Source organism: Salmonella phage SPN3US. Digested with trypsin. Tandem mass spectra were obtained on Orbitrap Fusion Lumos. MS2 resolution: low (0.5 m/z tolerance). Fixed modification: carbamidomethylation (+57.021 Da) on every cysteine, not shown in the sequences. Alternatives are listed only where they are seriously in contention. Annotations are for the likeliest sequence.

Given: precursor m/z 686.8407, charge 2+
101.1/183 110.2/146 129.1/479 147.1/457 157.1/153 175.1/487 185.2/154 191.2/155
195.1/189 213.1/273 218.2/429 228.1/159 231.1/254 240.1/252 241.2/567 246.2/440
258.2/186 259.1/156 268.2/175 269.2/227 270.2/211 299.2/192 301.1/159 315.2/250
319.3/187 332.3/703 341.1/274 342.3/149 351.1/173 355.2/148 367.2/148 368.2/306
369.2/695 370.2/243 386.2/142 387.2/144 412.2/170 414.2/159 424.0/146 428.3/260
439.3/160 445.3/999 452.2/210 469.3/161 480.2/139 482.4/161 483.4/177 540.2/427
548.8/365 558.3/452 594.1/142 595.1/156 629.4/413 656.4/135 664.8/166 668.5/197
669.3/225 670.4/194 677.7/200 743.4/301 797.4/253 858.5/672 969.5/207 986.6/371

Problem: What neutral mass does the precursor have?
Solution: 1371.667 Da, from (m/z − 1.00728) × 2.

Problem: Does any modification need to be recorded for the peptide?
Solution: No, none to report.

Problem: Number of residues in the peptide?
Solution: Residue count: 12.

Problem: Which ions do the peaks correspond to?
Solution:
129.1 y1-H2O
147.1 y1
218.2 y2
231.1 a2
241.2 b2-H2O
259.1 b2
315.2 y3-NH3 or y6^2
332.3 y3
369.2 b3-H2O
387.2 b3
428.3 y4-NH3
445.3 y4
558.3 y5
629.4 y6
677.7 precursor-H2O^2
743.4 y7
797.4 b7-H2O
858.5 y8
969.5 y9-NH3
986.6 y9

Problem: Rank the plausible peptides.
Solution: EEQQDNAILNAK
ID confidence: 99%

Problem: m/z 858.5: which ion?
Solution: m/z 858.5: y8, the last 8 residues (DNAILNAK), charge 1+.

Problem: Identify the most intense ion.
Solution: The peak at m/z 445.3 is assigned to y4, which represents the last 4 residues (LNAK), charge 1+.